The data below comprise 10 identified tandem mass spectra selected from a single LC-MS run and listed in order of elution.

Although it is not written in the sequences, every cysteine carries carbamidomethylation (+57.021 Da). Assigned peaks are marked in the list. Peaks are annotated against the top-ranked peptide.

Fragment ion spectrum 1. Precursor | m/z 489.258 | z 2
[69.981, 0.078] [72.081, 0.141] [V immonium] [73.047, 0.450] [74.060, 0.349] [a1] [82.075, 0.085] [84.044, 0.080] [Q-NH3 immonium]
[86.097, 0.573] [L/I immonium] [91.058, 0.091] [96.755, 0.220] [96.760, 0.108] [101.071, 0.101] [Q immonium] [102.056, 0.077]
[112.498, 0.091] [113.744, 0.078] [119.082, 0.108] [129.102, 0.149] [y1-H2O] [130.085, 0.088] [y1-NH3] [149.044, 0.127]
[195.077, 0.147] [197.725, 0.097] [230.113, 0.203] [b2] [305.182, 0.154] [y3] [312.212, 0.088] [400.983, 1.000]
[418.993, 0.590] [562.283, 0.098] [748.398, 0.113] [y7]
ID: TQCALVASK (0.90)

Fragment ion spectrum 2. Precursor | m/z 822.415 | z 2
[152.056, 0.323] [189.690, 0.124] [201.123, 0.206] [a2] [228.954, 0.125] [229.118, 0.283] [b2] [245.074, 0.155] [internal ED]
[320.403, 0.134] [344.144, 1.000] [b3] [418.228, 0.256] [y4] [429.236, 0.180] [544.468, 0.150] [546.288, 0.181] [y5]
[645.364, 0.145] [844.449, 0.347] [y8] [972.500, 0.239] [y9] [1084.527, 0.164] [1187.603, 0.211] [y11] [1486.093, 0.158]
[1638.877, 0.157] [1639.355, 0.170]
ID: VEDLSQQAQVQAAEK (0.99)

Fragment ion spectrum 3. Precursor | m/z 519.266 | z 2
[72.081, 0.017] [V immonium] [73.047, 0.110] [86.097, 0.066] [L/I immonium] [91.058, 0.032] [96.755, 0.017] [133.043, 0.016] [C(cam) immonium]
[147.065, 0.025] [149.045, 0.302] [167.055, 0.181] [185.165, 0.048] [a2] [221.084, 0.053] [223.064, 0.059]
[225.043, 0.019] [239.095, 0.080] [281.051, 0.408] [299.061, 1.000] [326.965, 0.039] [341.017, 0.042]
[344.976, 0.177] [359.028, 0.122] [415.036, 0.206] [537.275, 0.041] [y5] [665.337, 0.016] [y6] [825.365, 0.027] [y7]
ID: VICQGFTGR (0.90)

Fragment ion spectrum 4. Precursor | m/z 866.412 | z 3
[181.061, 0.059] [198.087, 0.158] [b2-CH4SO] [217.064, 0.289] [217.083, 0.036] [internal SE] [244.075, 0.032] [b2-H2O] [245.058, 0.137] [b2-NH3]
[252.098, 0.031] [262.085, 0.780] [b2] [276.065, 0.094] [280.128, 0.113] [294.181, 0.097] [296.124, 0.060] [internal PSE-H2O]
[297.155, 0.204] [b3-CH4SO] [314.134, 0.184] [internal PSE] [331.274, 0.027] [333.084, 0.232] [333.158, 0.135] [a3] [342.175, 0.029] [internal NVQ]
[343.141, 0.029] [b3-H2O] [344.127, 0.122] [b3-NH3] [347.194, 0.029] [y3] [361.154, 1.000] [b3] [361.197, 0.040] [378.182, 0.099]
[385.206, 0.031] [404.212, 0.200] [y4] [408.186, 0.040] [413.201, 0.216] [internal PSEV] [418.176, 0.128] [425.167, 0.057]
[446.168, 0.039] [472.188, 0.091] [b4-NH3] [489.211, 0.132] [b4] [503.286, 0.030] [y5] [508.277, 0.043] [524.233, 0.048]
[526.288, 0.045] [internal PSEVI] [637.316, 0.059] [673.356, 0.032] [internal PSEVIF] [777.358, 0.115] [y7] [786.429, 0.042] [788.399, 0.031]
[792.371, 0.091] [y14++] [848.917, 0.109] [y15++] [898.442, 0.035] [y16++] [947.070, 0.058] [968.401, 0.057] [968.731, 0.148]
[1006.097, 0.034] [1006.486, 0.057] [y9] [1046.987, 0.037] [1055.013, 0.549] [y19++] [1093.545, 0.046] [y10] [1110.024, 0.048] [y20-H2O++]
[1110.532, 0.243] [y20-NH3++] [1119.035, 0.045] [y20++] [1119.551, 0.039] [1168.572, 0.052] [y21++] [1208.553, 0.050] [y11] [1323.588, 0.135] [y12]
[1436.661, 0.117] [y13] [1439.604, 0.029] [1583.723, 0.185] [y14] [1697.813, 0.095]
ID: M[+15.9949]NVQPSEVIFLDDSTKNCVGAEK (0.99)

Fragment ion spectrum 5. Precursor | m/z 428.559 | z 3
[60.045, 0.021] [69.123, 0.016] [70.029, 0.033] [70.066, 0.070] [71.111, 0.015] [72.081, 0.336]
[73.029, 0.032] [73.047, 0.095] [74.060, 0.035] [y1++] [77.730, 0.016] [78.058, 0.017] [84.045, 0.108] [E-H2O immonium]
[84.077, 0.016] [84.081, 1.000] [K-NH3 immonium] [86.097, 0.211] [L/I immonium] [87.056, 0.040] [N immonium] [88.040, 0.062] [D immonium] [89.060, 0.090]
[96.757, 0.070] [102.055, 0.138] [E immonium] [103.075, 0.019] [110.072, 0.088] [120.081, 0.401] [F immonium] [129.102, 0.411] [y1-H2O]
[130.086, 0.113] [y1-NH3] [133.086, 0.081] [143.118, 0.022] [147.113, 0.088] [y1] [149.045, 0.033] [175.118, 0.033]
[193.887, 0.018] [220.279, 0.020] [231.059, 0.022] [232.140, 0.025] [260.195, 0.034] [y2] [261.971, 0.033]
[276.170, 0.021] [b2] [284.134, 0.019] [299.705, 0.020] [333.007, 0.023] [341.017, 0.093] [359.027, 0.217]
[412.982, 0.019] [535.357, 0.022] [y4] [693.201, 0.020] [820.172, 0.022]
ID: KFDDENFKLK (0.90)

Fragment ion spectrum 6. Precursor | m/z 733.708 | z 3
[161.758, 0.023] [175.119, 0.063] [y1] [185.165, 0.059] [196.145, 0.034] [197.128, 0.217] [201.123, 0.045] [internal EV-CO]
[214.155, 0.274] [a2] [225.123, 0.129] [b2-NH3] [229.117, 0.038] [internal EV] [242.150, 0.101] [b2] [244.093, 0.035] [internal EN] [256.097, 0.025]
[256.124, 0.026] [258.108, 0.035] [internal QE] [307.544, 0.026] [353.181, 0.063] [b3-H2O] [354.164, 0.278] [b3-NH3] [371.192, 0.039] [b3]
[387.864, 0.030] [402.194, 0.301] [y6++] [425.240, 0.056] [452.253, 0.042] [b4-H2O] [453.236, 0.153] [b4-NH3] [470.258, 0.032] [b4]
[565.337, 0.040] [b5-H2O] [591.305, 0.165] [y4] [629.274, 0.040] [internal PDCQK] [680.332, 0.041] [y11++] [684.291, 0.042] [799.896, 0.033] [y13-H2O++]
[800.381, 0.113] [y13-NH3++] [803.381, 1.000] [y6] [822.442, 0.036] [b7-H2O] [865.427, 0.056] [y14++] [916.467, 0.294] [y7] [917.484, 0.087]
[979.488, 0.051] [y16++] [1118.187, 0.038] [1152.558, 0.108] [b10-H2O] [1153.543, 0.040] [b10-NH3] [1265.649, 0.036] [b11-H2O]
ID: QIEVLQESENIIPDCQKR (0.90)

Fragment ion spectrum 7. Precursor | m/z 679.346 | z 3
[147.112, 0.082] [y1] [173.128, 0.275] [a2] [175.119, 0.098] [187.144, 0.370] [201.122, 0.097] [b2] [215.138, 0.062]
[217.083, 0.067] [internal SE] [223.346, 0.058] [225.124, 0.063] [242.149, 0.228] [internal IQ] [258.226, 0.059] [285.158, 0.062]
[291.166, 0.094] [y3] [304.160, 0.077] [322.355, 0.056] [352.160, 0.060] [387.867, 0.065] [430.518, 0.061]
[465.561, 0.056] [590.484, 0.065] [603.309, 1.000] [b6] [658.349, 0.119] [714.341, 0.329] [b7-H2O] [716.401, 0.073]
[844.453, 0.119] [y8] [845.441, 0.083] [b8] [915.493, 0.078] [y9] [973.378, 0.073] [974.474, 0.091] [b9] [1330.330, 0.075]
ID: VTSLDSELEFAIQPNTSGK (0.90)

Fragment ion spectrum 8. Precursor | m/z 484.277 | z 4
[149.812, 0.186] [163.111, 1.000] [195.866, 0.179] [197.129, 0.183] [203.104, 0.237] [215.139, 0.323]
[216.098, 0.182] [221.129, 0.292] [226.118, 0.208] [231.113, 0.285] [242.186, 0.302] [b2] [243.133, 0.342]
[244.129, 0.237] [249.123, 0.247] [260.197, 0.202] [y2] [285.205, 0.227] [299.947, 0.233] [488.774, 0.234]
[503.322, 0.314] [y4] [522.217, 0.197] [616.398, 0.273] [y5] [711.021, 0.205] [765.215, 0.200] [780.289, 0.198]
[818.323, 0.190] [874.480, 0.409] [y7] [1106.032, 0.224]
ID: LKIEISQFTEEIDKIK (0.90)

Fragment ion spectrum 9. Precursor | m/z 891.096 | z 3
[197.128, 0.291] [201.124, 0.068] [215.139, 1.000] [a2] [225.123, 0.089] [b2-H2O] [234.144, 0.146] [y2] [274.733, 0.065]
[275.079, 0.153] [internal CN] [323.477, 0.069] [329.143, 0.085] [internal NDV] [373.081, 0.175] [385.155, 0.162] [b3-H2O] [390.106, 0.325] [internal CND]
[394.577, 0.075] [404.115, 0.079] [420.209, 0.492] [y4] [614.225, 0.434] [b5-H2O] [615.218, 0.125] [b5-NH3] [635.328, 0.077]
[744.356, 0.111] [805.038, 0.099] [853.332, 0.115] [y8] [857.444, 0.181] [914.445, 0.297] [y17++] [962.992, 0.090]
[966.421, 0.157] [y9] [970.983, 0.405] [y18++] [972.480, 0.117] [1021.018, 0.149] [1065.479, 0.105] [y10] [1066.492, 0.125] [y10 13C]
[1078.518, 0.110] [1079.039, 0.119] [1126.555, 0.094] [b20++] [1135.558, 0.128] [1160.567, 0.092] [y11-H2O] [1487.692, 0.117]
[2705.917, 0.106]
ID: EICNDVLDLLNGHLVLCASDGESK (0.90)

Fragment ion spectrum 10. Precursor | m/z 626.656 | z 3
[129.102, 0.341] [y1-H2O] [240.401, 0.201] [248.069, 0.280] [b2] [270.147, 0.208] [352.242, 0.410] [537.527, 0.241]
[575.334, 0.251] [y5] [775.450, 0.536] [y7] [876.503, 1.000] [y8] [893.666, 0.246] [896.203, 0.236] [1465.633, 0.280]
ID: SCINIEDAVTSIESVLK (0.90)

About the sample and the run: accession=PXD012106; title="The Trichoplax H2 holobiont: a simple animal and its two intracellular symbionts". Sample source (organism): Trichoplax sp. H2. The sample: material: whole animals. Cleavage enzyme: trypsin. Acquisition: HCD on Q Exactive.